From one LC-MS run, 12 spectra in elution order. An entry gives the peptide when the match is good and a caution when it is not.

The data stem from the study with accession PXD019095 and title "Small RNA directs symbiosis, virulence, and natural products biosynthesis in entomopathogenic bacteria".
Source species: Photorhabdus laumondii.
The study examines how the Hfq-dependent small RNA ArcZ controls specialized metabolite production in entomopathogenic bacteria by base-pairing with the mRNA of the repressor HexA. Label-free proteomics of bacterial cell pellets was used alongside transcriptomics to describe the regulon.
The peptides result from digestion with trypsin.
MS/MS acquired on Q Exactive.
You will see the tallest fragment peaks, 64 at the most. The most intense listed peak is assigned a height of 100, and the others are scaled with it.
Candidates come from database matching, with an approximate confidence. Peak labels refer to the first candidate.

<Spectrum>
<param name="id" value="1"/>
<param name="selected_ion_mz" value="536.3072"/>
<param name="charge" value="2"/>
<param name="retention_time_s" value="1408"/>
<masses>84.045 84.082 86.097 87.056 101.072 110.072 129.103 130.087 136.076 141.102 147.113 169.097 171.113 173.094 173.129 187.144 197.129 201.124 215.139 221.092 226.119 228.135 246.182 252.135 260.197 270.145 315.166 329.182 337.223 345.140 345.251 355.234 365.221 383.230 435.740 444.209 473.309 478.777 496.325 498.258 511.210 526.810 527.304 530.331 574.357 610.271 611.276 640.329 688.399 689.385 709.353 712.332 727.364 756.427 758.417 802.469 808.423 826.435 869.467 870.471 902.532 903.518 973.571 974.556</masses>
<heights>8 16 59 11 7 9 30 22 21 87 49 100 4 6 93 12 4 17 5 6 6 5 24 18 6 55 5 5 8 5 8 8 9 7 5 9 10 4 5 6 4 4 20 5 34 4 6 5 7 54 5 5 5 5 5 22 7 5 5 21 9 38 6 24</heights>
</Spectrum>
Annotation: 147.113 (y1 +K); 365.221 (y3 +AF); 129.103 (y1-H2O); 130.087 (y1-NH3); 169.097 (b2-H2O); 689.385 (b6-H2O); 527.304 (p-H2O++); 84.082 (immonium K-NH3); 86.097 (immonium L/I); 87.056 (immonium N); 110.072 (immonium H)
Peptide candidates:
#1 SVRHNIAFK, weak

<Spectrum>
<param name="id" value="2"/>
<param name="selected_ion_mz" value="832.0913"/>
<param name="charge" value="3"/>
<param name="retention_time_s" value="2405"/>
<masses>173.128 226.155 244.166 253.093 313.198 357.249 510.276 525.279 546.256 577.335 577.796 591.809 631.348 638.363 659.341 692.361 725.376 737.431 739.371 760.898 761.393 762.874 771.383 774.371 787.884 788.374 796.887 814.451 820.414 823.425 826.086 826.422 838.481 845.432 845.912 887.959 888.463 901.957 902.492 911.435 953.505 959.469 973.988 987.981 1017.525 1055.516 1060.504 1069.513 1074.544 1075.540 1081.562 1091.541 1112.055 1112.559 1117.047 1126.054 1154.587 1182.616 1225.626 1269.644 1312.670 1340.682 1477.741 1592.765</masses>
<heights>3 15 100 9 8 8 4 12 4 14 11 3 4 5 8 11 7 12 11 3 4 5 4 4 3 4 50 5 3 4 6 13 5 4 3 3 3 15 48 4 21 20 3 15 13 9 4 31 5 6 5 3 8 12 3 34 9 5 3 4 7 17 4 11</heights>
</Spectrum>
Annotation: none made
Peptide candidates: not identified

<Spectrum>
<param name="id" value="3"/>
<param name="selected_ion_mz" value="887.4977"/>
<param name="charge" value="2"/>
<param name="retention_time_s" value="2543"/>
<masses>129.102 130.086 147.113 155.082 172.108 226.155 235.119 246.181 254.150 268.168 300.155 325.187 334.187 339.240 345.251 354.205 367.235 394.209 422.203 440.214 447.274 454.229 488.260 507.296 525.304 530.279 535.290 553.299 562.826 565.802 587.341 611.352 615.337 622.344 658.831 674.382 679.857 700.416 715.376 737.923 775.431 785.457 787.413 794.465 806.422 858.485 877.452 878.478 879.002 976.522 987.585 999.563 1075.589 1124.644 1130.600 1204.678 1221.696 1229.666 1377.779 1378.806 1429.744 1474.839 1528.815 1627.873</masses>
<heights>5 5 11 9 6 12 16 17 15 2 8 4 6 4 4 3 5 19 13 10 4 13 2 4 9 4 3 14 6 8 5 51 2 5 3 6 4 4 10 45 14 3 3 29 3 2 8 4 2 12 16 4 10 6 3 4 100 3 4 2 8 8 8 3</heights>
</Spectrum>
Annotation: none made
Peptide candidates: unknown

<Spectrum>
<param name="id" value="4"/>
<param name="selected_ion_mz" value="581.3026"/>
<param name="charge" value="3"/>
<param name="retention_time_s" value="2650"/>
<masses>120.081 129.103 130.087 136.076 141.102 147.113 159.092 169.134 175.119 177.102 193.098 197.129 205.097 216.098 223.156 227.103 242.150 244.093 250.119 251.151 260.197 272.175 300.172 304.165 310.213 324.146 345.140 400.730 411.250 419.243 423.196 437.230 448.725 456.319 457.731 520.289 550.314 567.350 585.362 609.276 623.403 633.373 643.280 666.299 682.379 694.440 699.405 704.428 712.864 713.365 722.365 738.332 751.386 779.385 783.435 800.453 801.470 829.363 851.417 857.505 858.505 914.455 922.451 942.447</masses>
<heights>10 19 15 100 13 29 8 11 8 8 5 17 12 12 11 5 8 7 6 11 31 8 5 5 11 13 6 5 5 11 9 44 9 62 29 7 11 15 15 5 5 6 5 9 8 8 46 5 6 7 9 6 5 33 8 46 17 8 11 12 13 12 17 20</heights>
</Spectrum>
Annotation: none made
Peptide candidates: not identified

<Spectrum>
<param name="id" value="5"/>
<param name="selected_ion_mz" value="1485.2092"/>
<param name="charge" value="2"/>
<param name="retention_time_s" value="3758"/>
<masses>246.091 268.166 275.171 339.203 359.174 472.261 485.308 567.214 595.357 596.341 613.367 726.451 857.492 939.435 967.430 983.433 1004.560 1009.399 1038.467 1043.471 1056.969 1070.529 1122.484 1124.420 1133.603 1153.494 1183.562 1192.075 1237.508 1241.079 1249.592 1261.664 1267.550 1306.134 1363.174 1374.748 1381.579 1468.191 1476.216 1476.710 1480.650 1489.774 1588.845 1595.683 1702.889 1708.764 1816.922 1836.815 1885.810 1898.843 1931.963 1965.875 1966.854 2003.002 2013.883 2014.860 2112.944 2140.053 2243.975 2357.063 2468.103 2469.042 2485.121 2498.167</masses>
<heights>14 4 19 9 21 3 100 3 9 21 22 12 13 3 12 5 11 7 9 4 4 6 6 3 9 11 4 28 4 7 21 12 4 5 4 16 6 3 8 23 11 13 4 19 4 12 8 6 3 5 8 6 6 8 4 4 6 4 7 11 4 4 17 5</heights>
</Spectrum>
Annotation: none made
Peptide candidates: unknown

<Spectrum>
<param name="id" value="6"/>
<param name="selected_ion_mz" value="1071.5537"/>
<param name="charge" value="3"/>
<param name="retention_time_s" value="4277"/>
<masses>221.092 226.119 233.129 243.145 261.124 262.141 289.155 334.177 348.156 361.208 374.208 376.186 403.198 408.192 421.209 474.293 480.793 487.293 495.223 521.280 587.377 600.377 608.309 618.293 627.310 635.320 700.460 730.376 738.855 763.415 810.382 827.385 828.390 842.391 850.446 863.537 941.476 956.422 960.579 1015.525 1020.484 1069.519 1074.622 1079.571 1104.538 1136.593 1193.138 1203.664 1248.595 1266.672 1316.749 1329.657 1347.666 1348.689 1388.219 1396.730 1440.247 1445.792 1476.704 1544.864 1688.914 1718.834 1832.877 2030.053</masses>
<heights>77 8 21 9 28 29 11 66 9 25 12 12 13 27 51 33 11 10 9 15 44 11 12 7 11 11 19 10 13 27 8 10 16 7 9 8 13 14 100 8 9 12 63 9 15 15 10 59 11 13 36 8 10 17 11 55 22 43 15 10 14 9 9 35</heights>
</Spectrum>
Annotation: none made
Peptide candidates: no peptide assigned
Several fragments fit a peptide of similar m/z: GYLSPYFINKPENGSVELENPYILLVDK (3+, m/z 1071.23): 221.092 (b2); 262.141 (y2); 334.177 (b3); 361.208 (y3); 421.209 (b4); 474.293 (y4); 587.377 (y5); 700.460 (y6); 828.390 (b7); 941.476 (b8); 960.579 (y8); 1074.622 (y9); 1203.664 (y10); 1316.749 (y11); 1445.792 (y12); 1544.864 (y13); 1688.914 (y15)

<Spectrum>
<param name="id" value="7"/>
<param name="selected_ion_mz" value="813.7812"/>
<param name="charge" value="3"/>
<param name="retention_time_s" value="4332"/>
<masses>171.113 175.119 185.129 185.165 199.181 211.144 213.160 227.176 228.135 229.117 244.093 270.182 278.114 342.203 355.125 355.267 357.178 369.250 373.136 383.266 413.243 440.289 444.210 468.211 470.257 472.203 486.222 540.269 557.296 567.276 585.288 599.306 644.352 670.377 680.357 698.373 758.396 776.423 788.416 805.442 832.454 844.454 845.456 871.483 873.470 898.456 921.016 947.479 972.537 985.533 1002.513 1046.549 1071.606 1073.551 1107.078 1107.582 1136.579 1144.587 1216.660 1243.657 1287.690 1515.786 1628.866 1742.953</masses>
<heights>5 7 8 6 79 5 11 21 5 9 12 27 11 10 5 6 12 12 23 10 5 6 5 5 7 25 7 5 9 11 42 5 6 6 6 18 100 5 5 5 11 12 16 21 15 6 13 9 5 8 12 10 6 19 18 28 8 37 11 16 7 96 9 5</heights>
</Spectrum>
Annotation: none made
Peptide candidates: none found

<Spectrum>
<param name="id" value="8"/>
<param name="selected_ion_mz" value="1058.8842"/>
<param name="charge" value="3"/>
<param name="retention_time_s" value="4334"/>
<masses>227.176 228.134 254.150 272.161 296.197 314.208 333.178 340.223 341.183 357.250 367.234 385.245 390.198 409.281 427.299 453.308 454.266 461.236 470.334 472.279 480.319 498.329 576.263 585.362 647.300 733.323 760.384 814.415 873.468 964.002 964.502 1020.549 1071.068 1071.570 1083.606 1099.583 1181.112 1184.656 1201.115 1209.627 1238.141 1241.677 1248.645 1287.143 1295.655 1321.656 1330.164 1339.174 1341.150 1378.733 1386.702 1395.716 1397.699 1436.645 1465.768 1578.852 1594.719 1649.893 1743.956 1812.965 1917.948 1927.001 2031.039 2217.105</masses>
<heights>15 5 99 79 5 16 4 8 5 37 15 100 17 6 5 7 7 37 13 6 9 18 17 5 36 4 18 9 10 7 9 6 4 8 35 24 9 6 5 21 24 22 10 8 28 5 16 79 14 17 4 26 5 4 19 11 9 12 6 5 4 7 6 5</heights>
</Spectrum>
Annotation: none made
Peptide candidates: no confident match

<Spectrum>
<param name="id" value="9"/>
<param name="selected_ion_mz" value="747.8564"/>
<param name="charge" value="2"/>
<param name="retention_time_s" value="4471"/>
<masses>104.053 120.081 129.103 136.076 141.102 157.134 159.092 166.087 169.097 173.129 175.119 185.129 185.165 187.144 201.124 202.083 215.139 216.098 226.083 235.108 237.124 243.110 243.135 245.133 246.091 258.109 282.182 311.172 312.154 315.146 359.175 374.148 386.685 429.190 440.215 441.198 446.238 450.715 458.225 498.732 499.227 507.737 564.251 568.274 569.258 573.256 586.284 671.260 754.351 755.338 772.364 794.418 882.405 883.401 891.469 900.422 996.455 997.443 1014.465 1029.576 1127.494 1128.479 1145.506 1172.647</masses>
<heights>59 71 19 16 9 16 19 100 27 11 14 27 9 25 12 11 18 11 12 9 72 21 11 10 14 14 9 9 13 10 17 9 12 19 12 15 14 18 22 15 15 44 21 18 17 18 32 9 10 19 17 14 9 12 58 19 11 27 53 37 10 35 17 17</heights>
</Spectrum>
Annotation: none made
Peptide candidates: no reliable match

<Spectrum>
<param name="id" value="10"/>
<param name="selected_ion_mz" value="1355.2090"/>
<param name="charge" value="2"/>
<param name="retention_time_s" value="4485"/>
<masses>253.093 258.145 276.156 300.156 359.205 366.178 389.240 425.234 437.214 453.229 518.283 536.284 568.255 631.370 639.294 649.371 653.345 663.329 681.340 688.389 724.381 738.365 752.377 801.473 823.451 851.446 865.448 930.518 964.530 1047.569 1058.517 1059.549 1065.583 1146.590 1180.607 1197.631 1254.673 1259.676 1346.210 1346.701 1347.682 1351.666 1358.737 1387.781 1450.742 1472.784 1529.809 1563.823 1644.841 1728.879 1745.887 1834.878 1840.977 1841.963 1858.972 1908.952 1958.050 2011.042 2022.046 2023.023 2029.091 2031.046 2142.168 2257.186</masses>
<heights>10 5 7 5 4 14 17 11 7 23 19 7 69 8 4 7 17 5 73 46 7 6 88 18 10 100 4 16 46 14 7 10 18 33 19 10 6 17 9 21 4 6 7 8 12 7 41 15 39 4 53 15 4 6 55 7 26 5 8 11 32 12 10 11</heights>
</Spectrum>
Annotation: none made
Peptide candidates: none found

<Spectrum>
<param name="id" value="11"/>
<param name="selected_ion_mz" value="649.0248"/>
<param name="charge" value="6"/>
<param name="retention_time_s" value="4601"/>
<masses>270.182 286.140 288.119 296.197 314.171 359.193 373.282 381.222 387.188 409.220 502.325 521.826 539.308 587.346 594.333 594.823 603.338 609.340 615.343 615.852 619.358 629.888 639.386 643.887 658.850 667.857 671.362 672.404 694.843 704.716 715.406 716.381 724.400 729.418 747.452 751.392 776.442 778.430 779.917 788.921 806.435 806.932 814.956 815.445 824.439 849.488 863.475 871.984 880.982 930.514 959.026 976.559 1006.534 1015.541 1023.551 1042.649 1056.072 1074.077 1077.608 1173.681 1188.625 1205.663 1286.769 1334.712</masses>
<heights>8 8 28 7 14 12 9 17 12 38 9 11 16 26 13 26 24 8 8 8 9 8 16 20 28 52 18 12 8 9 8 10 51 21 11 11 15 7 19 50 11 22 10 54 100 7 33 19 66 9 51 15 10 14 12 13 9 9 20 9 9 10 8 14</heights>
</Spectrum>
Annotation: none made
Peptide candidates: unidentified

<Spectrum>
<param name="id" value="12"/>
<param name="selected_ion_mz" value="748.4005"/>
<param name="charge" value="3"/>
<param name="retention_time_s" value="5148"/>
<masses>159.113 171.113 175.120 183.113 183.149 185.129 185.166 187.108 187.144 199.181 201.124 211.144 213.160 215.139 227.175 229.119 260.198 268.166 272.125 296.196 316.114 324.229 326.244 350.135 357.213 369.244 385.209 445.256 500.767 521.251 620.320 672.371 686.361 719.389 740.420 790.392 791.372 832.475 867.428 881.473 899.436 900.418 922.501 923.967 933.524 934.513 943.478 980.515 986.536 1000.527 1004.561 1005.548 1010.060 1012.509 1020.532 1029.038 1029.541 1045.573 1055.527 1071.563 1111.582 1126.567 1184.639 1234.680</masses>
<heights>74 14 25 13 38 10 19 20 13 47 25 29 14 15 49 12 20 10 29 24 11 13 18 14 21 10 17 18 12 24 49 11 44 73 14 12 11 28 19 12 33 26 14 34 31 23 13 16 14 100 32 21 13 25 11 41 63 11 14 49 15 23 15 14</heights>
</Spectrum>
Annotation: none made
Peptide candidates: none found